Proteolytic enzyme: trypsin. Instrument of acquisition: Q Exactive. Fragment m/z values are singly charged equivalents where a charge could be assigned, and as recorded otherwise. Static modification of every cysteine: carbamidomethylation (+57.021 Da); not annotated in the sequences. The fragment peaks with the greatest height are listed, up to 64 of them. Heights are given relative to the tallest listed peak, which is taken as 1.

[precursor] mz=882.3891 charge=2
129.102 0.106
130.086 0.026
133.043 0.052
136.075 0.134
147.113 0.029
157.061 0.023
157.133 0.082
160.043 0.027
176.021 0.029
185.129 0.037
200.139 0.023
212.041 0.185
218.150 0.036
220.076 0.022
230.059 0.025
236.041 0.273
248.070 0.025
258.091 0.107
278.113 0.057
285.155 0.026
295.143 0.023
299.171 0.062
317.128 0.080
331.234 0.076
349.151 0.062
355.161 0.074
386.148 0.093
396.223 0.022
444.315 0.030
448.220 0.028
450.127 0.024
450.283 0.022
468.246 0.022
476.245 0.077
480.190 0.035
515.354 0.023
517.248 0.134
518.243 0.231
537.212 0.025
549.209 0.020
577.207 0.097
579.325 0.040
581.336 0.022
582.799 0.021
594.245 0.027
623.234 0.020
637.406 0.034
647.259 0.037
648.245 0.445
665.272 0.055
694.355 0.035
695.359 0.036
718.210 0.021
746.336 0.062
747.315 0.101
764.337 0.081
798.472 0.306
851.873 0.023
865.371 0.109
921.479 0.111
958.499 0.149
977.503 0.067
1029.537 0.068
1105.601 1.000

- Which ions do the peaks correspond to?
  y1 = 147.11; y2 = 218.15; y3 = 331.23; y4 = 444.32; y5 = 515.35; y8 = 798.47; y9 = 958.50; y10 = 1029.54; b2 = 248.07; b4 = 450.13; y1-H2O = 129.10; y1-NH3 = 130.09; y2-H2O = 200.14; b2-H2O = 230.06; b7-NH3 = 718.21; a1 = 133.04; a2 = 220.08

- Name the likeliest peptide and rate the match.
  * CSSDGNNACPGEAILAK (confident, 99%)

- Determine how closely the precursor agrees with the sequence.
  theoretical_mz=882.3880; error=+1.3 ppm.

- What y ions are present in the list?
  y1, y2, y3, y4, y5, y8, y9 and y10.

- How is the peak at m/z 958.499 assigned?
  The ion observed at m/z 958.499 is y9. It represents the last 9 residues (CPGEAILAK), charge 1+.

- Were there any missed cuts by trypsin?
  Missed cleavages: none.